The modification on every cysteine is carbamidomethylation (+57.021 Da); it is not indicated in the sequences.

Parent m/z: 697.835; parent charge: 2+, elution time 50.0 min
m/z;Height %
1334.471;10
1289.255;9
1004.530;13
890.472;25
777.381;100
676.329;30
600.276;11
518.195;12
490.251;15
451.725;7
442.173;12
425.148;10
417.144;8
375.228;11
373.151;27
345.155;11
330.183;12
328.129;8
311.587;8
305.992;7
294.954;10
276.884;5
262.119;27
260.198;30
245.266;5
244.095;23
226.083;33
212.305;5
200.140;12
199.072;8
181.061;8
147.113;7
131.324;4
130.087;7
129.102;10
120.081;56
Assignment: ENFNITWDDLK
Confidence: 99%
Molecular formula: C63H91N15O21
Monoisotopic mass: 1393.6514 Da
Protein's organism: Homo sapiens
Precursor neutral mass: 1393.655 Da
Order not shown by the fragments: E1-N2, F3-N4
Peak identities: immonium F at 120.081 | y1-H2O at 129.102 | y1-NH3 at 130.087 | y1 at 147.113 | b2-H2O at 226.083 | b2 at 244.095 | y2 at 260.198 | internal-NF at 262.119 | b3-H2O at 373.151 | y3 at 375.228 | internal-WDD at 417.144 | y4 at 490.251 | b5-H2O at 600.276 | y5 at 676.329 | y6 at 777.381 | y7 at 890.472

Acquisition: This sample is of Homo sapiens origin. Digestion: trypsin. Peptide fragmentation: HCD.